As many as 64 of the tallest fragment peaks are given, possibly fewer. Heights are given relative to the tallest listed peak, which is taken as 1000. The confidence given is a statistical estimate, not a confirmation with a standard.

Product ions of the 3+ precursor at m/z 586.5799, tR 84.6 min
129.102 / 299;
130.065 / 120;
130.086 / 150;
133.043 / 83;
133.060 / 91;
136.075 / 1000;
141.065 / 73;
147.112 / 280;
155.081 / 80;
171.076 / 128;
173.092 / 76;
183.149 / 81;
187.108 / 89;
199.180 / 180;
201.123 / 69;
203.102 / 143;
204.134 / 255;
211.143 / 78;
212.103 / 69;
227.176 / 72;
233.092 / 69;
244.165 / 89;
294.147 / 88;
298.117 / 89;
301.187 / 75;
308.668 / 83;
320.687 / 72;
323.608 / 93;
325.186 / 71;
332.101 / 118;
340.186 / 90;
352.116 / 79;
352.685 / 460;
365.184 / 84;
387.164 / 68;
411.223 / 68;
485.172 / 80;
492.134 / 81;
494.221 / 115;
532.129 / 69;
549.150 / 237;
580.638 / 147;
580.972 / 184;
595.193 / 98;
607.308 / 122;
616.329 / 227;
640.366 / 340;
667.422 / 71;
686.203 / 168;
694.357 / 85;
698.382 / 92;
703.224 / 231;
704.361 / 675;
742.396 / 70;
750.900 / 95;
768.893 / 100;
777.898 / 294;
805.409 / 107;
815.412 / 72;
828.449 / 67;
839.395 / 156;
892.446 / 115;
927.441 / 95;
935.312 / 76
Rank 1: C(+57.02)GNC(+57.02)GPGYSTPLEAM(+15.99)K (99%)
Calculated mass: 1756.7219 Da
Precursor mass error: -2.3 ppm
From protein: Methanethiol oxidase (SELENBP1, Q13228)
Position in protein: 5-20
Residues whose order the peaks leave open: C1-N3, P6-G7
Fragment assignments: 129.102 [y1-18] | 130.086 [y1-17] | 133.043 [a1] | 136.075 [imm(Y)] | 147.112 [y1] | 155.081 [int(GP)] | 183.149 [int(PL-28)] | 211.143 [int(PL)] | 212.103 [int(GPG)] | 294.147 [y2] | 301.187 [y3-64] | 320.687 [y6-64^2] | 332.101 [b3] | 340.186 [int(PLE)] | 352.685 [y6^2] | 365.184 [y3] | 411.223 [int(PLEA)] | 492.134 [b4] | 494.221 [y4] | 532.129 [b5-17] | 549.150 [b5] | 607.308 [y5] | 640.366 [y6-64] | 686.203 [b7-17] | 703.224 [b7] | 704.361 [y6] | 805.409 [y7] | 828.449 [y8-64] | 892.446 [y8] | 935.312 [b9-18]

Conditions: Species: Homo sapiens. Recorded for this sample: material: colorectal tissue, microdissected cells (FFPE); clinical group: normal mucosa. The digesting enzyme was trypsin. Dissociation method: HCD.